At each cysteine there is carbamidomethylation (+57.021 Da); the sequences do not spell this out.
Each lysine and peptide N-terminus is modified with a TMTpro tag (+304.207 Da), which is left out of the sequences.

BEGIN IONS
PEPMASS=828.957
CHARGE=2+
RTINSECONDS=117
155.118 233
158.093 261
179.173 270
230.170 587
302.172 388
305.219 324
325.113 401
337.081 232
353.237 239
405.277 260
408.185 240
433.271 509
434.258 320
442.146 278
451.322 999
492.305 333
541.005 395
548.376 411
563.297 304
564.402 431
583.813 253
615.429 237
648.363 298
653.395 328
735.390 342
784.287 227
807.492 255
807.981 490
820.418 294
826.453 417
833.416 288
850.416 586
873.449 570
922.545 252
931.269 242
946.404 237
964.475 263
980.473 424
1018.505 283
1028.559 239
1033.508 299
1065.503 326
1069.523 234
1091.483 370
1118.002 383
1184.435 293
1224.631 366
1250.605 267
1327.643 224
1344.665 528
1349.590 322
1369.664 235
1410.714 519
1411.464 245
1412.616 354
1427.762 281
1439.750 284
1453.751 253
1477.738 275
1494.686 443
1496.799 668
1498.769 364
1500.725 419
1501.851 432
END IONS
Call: QSSQDNELK, probability 0.99
Molecular formula: C57[13C]14H119N15[15N]4O25
Monoisotopic mass: 1655.8976 Da
Bonds covered: 6 of 8
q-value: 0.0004
Source protein: Peptidyl-prolyl cis-trans isomerase G (PPIG, Q13427)
Assigned peaks: 405.277 = a1; 433.271 = b1; 451.322 = y1; 492.305 = a2; 564.402 = y2; 735.390 = b4; 807.492 = y4; 850.416 = b5; 964.475 = b6; 1224.631 = y8

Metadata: Species of origin: Homo sapiens. Conditions of this sample: run type: fraction series; material: spinal cord tissue; extract: high-pH reversed-phase peptide fraction; fraction: 55. Peptides were produced with trypsin as the protease. Measured on Orbitrap Astral (HCD).